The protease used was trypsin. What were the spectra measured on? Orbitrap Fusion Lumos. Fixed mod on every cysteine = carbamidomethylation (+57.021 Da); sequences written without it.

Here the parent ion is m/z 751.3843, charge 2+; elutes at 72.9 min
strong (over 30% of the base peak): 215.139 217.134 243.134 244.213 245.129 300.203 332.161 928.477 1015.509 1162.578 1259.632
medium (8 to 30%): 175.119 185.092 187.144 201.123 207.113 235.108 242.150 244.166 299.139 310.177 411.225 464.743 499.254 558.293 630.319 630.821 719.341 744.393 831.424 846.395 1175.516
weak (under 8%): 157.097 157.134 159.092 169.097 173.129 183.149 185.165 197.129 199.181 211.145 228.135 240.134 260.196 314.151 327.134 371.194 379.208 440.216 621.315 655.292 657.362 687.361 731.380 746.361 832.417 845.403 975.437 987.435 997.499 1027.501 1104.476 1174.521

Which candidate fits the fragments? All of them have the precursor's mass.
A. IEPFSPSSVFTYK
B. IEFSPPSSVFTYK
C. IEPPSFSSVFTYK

A, IEPFSPSSVFTYK.

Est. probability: 0.99
Fragment assignments:
internal-SP-CO 157.097
internal-SP 185.092
internal-FS-CO 207.113
a2 215.139
internal-PF-CO 217.134
internal-FS 235.108
b2 243.134
internal-PF 245.129
y2 310.177
internal-PFS-H2O 314.151
internal-PFS 332.161
internal-PSSV 371.194
y3 411.225
y8^2 464.743
y9-H2O^2 499.254
y4 558.293
y11-H2O^2 621.315
y11^2 630.319
y11^2+i 630.821
y5 657.362
y6 744.393
y7 831.424
b8 845.403
y8 928.477
y9-H2O 997.499
y9 1015.509
y10 1162.578
y11 1259.632